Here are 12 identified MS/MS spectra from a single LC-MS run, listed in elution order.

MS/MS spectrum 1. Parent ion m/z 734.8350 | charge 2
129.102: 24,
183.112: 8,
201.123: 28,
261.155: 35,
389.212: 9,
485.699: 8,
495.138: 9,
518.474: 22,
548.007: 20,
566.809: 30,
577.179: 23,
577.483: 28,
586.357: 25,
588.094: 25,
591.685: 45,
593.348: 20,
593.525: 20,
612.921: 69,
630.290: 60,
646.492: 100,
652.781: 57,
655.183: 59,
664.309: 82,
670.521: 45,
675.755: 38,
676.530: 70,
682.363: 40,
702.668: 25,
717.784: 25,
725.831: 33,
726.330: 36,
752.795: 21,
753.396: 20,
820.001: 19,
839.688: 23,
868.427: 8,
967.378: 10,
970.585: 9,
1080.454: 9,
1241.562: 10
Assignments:
- y1-H2O, 129.10
- a2, 201.12
- y2, 261.16
- y3, 389.21
- b11-H2O++, 652.78
- prec-H2O++, 725.83
- prec-H2O++ M+1, 726.33
- y6, 753.40
- y7, 868.43
- b8, 967.38
- b9, 1080.45
Top hit: EVDEQDHNIQNK - fairly high, 90%
Elemental formula: C59H93N19O25; Calculated mass: 1467.6590 Da; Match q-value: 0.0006

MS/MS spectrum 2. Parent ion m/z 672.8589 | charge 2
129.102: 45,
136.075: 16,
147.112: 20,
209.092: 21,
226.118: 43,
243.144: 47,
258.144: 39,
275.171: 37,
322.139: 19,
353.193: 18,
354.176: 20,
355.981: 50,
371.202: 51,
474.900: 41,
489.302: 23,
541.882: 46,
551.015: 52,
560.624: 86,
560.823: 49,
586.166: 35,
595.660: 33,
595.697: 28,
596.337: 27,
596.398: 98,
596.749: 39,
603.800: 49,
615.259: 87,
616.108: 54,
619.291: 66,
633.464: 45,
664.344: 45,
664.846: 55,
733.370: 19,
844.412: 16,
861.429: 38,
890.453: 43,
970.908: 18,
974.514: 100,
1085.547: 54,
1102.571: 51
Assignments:
- y1-H2O, 129.10
- y1, 147.11
- b2-NH3, 226.12
- b2, 243.14
- y2-NH3, 258.14
- y2, 275.17
- b3-H2O, 353.19
- b3-NH3, 354.18
- b3, 371.20
- y4, 489.30
- prec-NH3++, 664.34
- prec-NH3++ M+1, 664.85
- y6, 733.37
- y7, 861.43
- y8, 974.51
- y9-NH3, 1085.55
- y9, 1102.57
Top hit: NKQLQEDTIQK - high, 99%
Elemental formula: C56H97N17O21; Calculated mass: 1343.7045 Da; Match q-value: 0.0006

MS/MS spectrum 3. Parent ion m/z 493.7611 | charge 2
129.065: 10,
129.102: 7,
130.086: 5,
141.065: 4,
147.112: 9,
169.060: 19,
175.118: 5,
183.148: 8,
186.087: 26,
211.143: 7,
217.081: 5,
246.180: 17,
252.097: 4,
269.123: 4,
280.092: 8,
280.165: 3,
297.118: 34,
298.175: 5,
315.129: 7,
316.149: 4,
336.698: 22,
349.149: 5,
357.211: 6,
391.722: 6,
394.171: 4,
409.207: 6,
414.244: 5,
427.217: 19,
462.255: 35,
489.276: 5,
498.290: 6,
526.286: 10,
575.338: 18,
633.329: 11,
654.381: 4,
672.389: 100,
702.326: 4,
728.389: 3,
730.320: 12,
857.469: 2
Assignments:
- y1-H2O, 129.10
- y1-NH3, 130.09
- y1, 147.11
- b2-H2O, 169.06
- internal PL-CO, 183.15
- internal GQ, 186.09
- internal PL, 211.14
- internal SE, 217.08
- y2, 246.18
- internal PLS-H2O, 280.17
- b3-H2O, 297.12
- internal PLS, 298.18
- b3, 315.13
- internal SEV, 316.15
- y6++, 336.70
- y3-H2O, 357.21
- y7-H2O++, 391.72
- b4-H2O, 394.17
- internal PLSE, 427.22
- y4, 462.26
- internal PLSEV, 526.29
- y5, 575.34
- y6-H2O, 654.38
- y6, 672.39
- y8, 857.47
Top hit: EGQPLSEVK - high, 99%
Elemental formula: C42H71N11O16; Calculated mass: 985.5080 Da; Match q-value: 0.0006

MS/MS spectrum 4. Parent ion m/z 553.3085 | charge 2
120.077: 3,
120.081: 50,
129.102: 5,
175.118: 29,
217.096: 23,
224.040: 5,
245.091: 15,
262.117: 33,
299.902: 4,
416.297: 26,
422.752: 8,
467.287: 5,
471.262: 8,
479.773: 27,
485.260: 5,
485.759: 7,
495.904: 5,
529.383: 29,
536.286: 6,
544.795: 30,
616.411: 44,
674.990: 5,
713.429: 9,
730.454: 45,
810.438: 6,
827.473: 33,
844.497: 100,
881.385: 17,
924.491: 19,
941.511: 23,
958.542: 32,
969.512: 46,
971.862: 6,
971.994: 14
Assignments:
- imm(F), 120.08
- y1, 175.12
- b2-NH3, 245.09
- b2, 262.12
- y3, 416.30
- y7++, 422.75
- y8-NH3++, 471.26
- y8++, 479.77
- y4, 529.38
- prec-NH3++, 544.80
- y5, 616.41
- y6-NH3, 713.43
- y6, 730.45
- y7-NH3, 827.47
- y7, 844.50
- y8-NH3, 941.51
- y8, 958.54
Top hit: FNNNSLLKR - high, 99%
Elemental formula: C48H80N16O14; Calculated mass: 1104.6040 Da; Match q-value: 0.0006

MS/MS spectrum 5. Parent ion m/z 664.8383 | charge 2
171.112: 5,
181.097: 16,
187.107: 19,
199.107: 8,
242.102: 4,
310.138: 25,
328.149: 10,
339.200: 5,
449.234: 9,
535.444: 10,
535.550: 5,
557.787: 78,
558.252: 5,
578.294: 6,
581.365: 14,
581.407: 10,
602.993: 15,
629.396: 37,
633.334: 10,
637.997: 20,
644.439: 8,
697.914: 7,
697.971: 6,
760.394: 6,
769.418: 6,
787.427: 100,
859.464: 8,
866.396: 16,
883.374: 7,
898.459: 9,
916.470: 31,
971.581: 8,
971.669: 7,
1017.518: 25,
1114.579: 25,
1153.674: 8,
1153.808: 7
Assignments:
- internal PT-CO, 171.11
- internal PT-H2O, 181.10
- a2, 187.11
- internal PT, 199.11
- internal PTE-H2O, 310.14
- internal PTE, 328.15
- internal PLQ, 339.20
- y4, 449.23
- y10++, 557.79
- y7-H2O, 769.42
- y7, 787.43
- y8-H2O, 898.46
- y8, 916.47
- y9, 1017.52
- y10, 1114.58
Top hit: DVPTEPLQTNSK - fairly high, 90%
Elemental formula: C56H93N15O22; Calculated mass: 1327.6620 Da; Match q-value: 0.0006

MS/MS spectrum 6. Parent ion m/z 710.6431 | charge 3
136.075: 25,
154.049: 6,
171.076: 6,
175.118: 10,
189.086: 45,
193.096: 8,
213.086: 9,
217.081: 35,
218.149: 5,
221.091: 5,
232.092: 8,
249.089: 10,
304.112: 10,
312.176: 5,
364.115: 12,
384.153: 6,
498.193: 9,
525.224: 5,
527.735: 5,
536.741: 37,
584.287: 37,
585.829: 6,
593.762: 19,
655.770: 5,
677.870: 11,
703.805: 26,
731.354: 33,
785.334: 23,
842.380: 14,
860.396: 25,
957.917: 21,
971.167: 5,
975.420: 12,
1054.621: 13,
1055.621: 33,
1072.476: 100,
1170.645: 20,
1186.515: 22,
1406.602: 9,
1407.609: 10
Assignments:
- imm(Y), 136.08
- y1, 175.12
- a2, 189.09
- internal YG-CO, 193.10
- internal PD, 213.09
- b2, 217.08
- internal YG, 221.09
- internal SGS, 232.09
- b3, 304.11
- y2, 312.18
- internal YGY, 384.15
- internal YGYN, 498.19
- y9-H2O++, 527.74
- y9++, 536.74
- y5, 584.29
- y10++, 593.76
- y12++, 703.81
- y6, 731.35
- y13++, 785.33
- y7-H2O, 842.38
- y7, 860.40
- y8, 975.42
- y9, 1072.48
- y10, 1186.52
- y12, 1406.60
- y12 M+1, 1407.61
Top hit: SESGSLYGYNPDEFGSQHR - high, 99%
Elemental formula: C91H128N26O34; Calculated mass: 2128.9086 Da; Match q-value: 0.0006

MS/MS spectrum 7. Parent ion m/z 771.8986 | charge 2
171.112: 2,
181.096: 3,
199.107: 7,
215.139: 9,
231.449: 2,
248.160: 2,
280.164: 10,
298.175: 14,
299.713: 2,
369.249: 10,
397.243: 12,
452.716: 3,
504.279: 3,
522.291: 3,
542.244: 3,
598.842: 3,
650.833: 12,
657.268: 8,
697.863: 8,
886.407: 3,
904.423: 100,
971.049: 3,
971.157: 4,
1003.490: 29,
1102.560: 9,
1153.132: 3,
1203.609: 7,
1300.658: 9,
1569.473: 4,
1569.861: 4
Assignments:
- internal PT-CO, 171.11
- internal PT-H2O, 181.10
- internal PT, 199.11
- a2, 215.14
- y2, 248.16
- internal PTV-H2O, 280.16
- internal PTV, 298.18
- internal PTVV, 397.24
- y8++, 452.72
- b5-H2O, 522.29
- internal PSEEV, 542.24
- y12++, 650.83
- internal PSEEVD, 657.27
- y8-H2O, 886.41
- y8, 904.42
- y9, 1003.49
- y10, 1102.56
- y11, 1203.61
- y12, 1300.66
Top hit: EIPTVVPSEEVDTK - fairly high, 90%
Elemental formula: C67H111N15O26; Calculated mass: 1541.7825 Da; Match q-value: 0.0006

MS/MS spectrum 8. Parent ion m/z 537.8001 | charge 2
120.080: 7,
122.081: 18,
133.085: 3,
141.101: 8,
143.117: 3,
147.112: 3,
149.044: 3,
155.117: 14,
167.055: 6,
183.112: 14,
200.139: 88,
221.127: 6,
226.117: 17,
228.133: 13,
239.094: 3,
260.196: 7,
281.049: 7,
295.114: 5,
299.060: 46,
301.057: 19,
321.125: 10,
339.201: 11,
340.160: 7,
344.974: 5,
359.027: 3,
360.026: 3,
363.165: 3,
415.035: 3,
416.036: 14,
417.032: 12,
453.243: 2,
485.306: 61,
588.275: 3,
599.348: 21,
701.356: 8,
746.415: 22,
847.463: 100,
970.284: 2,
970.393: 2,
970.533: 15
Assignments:
- imm(F), 120.08
- y1, 147.11
- a2, 200.14
- internal PQ, 226.12
- b2, 228.13
- y2, 260.20
- internal PQI, 339.20
- internal NPQ, 340.16
- internal TFN, 363.17
- internal NPQI, 453.24
- y4, 485.31
- y5, 599.35
- y6, 746.42
- y7, 847.46
Top hit: NITFNPQIK - high, 99%
Elemental formula: C49H79N13O14; Calculated mass: 1073.5869 Da; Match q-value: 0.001

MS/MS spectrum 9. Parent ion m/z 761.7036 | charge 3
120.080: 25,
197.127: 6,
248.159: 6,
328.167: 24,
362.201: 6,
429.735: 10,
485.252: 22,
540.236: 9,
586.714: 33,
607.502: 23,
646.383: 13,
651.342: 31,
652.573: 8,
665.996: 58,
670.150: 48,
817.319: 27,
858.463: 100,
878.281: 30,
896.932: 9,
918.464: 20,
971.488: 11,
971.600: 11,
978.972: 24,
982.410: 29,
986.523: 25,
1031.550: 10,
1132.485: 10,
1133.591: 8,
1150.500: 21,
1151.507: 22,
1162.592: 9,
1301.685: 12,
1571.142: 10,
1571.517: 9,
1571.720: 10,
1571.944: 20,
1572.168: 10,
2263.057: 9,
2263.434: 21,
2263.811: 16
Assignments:
- imm(F), 120.08
- internal PV, 197.13
- b3, 328.17
- y7++, 429.74
- y8-NH3++, 485.25
- y5, 646.38
- y11++, 651.34
- y7, 858.46
- y16++, 896.93
- b9, 982.41
- y8, 986.52
- b11-H2O, 1132.49
- y9, 1133.59
- b11, 1150.50
- b11 M+1, 1151.51
- y11, 1301.69
Top hit: MPVYTSSTDPAFQPDITKER - fairly high, 90%
Elemental formula: C100H155N25O34S; Calculated mass: 2282.0889 Da; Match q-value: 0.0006

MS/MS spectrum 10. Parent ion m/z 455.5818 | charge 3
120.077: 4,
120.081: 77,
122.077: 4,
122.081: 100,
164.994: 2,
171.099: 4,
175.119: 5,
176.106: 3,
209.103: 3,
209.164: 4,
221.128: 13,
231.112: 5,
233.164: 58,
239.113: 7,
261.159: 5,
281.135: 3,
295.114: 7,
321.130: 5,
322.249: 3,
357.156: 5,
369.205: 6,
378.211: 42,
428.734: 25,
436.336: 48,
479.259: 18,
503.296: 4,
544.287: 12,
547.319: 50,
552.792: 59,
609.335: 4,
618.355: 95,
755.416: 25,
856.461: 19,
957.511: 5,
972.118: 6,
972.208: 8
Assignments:
- imm(F), 120.08
- y1, 175.12
- internal HA, 209.10
- a2, 233.16
- internal TH, 239.11
- b2, 261.16
- y7-H2O++, 369.21
- y7++, 378.21
- y8++, 428.73
- y9++, 479.26
- y5, 547.32
- y10++, 552.79
- y11++, 609.34
- y6, 618.36
- y7, 755.42
- y8, 856.46
- y9, 957.51
Top hit: FIFTTHATTLGR - high, 99%
Elemental formula: C63H97N17O17; Calculated mass: 1363.7248 Da; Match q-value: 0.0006

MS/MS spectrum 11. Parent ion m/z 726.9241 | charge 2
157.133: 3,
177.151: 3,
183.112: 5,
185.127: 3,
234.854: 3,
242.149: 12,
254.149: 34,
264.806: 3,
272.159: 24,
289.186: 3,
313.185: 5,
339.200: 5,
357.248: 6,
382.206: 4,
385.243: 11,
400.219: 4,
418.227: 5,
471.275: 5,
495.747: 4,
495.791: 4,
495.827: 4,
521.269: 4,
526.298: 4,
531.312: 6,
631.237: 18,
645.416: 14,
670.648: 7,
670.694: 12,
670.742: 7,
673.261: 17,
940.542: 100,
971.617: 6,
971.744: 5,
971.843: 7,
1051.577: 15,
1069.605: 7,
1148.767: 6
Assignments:
- internal AL-CO, 157.13
- b2-H2O, 183.11
- internal AL, 185.13
- internal LQ, 242.15
- b3-H2O, 254.15
- b3, 272.16
- y3, 289.19
- internal ALQ, 313.19
- internal LQP, 339.20
- a4, 357.25
- b4, 385.24
- y4-H2O, 400.22
- y4, 418.23
- y5, 531.31
- y9, 940.54
- y10-NH3, 1051.58
Top hit: LSALQPQLALEAAK - fairly high, 90%
Elemental formula: C65H113N17O20; Calculated mass: 1451.8348 Da; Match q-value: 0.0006

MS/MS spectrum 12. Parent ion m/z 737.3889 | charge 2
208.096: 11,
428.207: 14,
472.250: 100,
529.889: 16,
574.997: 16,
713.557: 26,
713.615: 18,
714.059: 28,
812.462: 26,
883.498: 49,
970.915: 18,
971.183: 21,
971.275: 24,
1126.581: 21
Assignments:
- y4, 472.25
- y7, 812.46
- y8, 883.50
- y10, 1126.58
Top hit: FSIDQANLIPEAR - fairly high, 90%
Elemental formula: C65H104N18O21; Calculated mass: 1472.7623 Da; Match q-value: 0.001

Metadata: The sample material stems from Spironucleus salmonicida. The sample: extract: native anti-HA co-immunoprecipitation eluate. Protein cleavage by trypsin. Acquisition was done on Orbitrap Fusion Lumos.